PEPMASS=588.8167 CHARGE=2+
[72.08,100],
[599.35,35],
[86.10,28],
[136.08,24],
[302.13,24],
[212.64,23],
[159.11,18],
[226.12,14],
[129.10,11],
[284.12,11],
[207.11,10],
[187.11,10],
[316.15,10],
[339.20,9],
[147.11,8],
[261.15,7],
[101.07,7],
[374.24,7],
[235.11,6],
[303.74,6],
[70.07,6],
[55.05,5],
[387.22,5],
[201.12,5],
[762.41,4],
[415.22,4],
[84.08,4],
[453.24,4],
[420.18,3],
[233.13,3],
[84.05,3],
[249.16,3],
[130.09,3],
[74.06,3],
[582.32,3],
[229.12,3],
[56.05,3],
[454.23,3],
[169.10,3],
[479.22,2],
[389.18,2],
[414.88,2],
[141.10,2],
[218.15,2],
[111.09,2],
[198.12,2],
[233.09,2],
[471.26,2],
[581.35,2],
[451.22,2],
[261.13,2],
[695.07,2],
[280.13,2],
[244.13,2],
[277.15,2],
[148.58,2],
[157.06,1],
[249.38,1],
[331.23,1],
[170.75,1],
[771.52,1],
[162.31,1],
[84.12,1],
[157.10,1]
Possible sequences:
1. VSDLYPQLNK, probability 99%
Formula: C53H85N13O17
Monoisotopic mass: 1175.6186 Da
Mass error: +0.2 ppm
Matched intensity: 79%
Fragment annotation:
70.07: imm P
72.08: imm V
84.05: imm Q-NH3
84.08: imm K-NH3
86.10: imm L/I
101.07: imm Q
129.10: y1-H2O
130.09: y1-NH3
136.08: imm Y
147.11: y1
159.11: a2
169.10: b2-H2O
187.11: b2
198.12: int(PQ-CO)
201.12: int(DL-CO)
226.12: int(PQ)
229.12: int(DL)
244.13: y2-NH3
249.16: int(LY-CO)
261.15: y2
277.15: int(LY)
284.12: b3-H2O
302.13: b3
316.15: int(SDL)
339.20: int(PQL)
374.24: y3
387.22: a4
389.18: int(YPQ)
415.22: b4
453.24: int(PQLN)
479.22: int(SDLY)
582.32: y5-NH3
599.35: y5
762.41: y6

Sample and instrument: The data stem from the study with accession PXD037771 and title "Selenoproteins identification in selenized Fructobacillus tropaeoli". Taxonomy: Fructobacillus tropaeoli. Conditions of this sample: strain: CRL 2034; material: cell-free extract; medium: MRSf; time: 24 h growth; extract: size-exclusion chromatography selenium peak fraction, trypsin digest. The digesting enzyme was trypsin. Recorded with HCD fragmentation (instrument: Q Exactive HF).